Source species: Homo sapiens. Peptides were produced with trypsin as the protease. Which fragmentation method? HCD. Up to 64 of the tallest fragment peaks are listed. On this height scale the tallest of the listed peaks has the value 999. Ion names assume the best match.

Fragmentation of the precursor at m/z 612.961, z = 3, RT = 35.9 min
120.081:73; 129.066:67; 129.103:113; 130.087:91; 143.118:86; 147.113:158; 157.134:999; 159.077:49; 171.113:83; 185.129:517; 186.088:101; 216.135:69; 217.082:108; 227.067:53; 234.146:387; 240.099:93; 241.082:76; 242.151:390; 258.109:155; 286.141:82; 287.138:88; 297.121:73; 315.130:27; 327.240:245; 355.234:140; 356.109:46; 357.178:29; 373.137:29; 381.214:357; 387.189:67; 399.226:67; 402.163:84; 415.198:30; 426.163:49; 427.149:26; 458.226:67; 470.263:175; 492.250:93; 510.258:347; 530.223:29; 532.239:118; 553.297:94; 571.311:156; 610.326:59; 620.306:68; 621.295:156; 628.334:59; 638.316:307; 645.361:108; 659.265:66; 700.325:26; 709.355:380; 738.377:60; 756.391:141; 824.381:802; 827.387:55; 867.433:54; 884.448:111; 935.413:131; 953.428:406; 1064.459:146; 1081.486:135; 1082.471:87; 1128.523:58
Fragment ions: 120.081 is immonium F; 129.103 is y_1-H2O; 130.087 is y_1-NH3; 143.118 is internal-LG-CO; 147.113 is y_1; 157.134 is a_2; 159.077 is internal-TG; 171.113 is internal-LG; 185.129 is b_2; 186.088 is internal-GQ; 216.135 is y_2-H2O; 217.082 is internal-DT; 234.146 is y_2; 242.151 is b_3; 258.109 is internal-QQ[+0.9840]; 286.141 is internal-GLD; 287.138 is internal-TGQ; 315.130 is internal-DAQ; 327.240 is a_4; 355.234 is b_4; 373.137 is internal-QQ[+0.9840]D; 381.214 is y_3; 387.189 is internal-GLDT; 399.226 is internal-LGLD; 402.163 is internal-DTGQ; 415.198 is internal-TGQQ; 470.263 is b_5; 492.250 is y_4-H2O; 510.258 is y_4; 532.239 is y_9-H2O++; 553.297 is b_6-H2O; 571.311 is b_6; 610.326 is b_7-H2O; 620.306 is y_5-H2O; 621.295 is y_5-NH3; 628.334 is b_7; 638.316 is y_5; 709.355 is y_6; 738.377 is b_8-H2O; 756.391 is b_8; 824.381 is y_7; 884.448 is b_9; 935.413 is y_8-H2O; 953.428 is y_8; 1064.459 is y_9-NH3; 1081.486 is y_9; 1128.523 is b_11
Likeliest peptide: ALGLDTGQQQ[+0.9840]DAQEFSK, 0.99
Calculated monoisotopic mass: 1835.8537 Da
Backbone bonds with an ion: 15 of 16
From protein: Ubiquitin carboxyl-terminal hydrolase 48 (USP48, Q86UV5)
Protein's organism: Homo sapiens
Neutral mass: 1835.861 Da
Residues the ladder does not order: A1-L2